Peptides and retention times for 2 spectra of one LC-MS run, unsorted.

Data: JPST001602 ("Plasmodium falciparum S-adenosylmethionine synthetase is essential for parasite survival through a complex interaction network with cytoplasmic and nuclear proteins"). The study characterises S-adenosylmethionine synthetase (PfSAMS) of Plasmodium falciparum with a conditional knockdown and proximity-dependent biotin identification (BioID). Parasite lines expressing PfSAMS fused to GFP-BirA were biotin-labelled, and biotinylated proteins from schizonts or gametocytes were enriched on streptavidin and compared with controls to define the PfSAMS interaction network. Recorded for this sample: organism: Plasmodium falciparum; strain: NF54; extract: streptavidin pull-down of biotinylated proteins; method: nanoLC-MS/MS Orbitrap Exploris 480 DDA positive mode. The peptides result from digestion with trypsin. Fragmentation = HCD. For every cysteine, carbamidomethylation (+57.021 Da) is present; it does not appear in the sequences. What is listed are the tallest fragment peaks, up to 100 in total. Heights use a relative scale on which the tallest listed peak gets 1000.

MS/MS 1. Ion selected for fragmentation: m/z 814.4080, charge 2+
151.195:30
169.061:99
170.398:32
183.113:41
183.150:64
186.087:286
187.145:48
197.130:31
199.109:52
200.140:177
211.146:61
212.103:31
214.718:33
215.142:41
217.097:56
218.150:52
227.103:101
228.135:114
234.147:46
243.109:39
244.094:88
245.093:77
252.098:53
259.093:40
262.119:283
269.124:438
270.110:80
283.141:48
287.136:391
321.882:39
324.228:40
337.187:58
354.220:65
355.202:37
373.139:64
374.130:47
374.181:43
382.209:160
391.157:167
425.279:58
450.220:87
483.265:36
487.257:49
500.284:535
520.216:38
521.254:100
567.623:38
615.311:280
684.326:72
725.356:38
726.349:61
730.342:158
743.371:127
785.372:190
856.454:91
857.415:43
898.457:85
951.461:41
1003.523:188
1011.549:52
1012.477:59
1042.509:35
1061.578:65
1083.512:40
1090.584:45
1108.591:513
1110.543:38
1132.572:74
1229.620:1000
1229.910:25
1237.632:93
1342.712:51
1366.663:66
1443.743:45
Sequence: FNEEPLITYASESK
Confidence in the match: fairly high
Identified fragments: 234.147 -> y2, 245.093 -> b2-NH3, 262.119 -> b2, 324.228 -> int PLI, 373.139 -> int NEE, 374.130 -> b3-NH3, 391.157 -> b3, 425.279 -> int PLIT, 450.220 -> y4, 521.254 -> y5, 684.326 -> y6, 730.342 -> b6, 785.372 -> y7, 898.457 -> y8, 1011.549 -> y9, 1090.584 -> y10-H2O, 1108.591 -> y10, 1237.632 -> y11, 1366.663 -> y12
tR = 30.0 min

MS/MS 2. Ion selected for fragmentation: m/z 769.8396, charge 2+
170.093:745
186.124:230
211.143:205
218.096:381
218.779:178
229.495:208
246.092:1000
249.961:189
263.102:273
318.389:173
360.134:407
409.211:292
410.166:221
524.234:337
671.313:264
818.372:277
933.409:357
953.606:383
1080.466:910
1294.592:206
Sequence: NMNVFDFFDFDK
Confidence in the match: high
Identified fragments: 218.096 -> a2, 246.092 -> b2, 263.102 -> int FD, 360.134 -> b3, 409.211 -> y3, 524.234 -> y4, 671.313 -> y5, 818.372 -> y6, 933.409 -> y7, 1080.466 -> y8
tR = 45.9 min